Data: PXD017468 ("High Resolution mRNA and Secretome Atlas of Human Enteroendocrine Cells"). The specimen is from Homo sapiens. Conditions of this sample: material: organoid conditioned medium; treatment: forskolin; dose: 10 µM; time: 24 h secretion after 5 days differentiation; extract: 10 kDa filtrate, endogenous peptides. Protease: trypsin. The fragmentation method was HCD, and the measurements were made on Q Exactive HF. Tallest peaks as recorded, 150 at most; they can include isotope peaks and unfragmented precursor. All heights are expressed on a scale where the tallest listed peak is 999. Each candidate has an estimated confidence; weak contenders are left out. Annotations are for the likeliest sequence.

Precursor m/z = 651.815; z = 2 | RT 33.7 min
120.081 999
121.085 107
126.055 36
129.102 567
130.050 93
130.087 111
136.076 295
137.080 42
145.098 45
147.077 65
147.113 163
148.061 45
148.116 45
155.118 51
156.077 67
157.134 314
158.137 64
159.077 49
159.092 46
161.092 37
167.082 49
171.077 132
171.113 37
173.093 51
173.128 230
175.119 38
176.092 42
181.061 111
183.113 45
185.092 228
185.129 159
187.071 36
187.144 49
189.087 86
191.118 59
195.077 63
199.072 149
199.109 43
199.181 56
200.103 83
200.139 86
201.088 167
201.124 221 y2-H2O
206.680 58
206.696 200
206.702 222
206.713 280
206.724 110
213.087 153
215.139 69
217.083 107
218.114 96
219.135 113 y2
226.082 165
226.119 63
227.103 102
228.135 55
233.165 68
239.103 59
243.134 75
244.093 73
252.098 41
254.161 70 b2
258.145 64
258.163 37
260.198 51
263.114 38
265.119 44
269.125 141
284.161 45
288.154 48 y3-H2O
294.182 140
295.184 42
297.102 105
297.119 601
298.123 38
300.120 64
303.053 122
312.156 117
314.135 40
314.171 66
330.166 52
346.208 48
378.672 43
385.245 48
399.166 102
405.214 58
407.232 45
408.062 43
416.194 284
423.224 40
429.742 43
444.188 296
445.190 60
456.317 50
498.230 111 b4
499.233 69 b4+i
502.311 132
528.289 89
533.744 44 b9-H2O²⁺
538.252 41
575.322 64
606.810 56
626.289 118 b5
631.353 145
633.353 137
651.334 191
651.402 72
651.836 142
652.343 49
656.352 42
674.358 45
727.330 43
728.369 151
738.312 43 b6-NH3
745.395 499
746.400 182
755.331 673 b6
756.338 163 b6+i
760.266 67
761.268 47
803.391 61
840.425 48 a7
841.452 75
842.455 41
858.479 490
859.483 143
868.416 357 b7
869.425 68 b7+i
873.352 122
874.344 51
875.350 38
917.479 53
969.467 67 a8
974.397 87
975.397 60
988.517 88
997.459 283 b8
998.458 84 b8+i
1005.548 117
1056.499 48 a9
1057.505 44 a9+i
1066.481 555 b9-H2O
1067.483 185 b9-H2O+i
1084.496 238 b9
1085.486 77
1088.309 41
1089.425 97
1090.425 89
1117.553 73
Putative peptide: RPEDQELESLS, probability 99%
Mods: none; Molecular formula: C53H87N15O23; Calculated monoisotopic mass: 1301.6099 Da; Protein match: Chromogranin-A (CHGA, P10645); Taxon: Homo sapiens; Precursor neutral mass: 1301.615 Da